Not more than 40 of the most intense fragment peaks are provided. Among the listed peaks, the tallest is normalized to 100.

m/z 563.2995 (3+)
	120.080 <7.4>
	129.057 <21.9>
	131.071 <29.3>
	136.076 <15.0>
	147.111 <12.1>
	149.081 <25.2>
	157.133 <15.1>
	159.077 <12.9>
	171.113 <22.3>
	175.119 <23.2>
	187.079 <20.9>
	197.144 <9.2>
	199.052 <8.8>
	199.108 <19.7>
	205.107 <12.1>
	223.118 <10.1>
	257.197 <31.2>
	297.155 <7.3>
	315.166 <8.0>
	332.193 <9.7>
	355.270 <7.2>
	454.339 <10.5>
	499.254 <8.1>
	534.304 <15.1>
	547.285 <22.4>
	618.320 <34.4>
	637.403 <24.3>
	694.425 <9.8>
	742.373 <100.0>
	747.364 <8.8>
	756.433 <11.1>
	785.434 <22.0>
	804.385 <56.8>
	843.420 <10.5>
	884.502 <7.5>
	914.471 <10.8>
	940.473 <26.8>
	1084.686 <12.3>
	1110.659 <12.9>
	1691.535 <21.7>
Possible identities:
1. KIIVNC[Carbamidomethyl]GVGEASQNAK, probability 99%
Monoisotopic mass: 1686.8723 Da
Precursor error: +2.6 ppm
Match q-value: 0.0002
Measured neutral mass: 1686.877 Da
Stretches of unproven order: K1-I3, N5-G7, S12-Q13, N14-A15
Peak assignments: 147.111 (y1), 332.193 (y3), 547.285 (y5), 618.320 (y6), 747.364 (y7), 804.385 (y8), 355.270 (b3), 454.339 (b4), 785.434 (b7), 884.502 (b8), 315.166 (y3-NH3)

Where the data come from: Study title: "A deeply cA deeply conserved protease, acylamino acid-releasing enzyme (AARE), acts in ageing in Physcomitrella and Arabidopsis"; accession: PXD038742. Sample conditions: organism: Physcomitrella patens. Proteolysis: trypsin. Data were collected on Q Exactive.